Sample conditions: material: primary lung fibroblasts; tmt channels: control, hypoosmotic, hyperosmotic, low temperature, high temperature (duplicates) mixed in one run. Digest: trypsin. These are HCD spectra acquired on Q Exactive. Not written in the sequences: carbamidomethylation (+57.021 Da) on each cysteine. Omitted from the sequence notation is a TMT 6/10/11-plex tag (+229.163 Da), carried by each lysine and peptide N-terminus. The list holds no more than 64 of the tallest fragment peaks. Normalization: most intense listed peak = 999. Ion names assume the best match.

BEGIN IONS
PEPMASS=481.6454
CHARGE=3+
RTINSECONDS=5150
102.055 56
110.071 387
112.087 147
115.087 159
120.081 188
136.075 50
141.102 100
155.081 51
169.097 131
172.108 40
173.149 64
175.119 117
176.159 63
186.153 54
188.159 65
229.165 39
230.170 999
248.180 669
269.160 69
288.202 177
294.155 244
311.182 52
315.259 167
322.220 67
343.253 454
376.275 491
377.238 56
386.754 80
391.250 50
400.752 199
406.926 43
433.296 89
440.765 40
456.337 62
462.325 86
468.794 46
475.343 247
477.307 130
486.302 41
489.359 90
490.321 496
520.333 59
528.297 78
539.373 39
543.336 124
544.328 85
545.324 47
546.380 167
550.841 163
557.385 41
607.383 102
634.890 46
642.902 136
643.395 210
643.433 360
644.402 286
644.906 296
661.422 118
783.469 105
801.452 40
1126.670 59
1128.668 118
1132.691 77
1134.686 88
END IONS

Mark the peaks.
y1+ 376.275 | y2+ 475.343 | y3+ 546.380 | y4+ 643.433 | y4++ 322.220 | y7++ 477.307 | y8++ 550.841 | b1+ 343.253 | b2+ 490.321 | b4+ 644.402 | b5++ 400.752 | y7-NH3++ 468.794 | b5-NH3+ 783.469 | b6-NH3++ 440.765 | a1+ 315.259 | a2+ 462.325 | int PGR 311.182 | R-NH3 immonium 112.087 | F immonium 120.081 | intact tag 230.170

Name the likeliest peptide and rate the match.
LFPGRPAVK
Estimated probability: 99%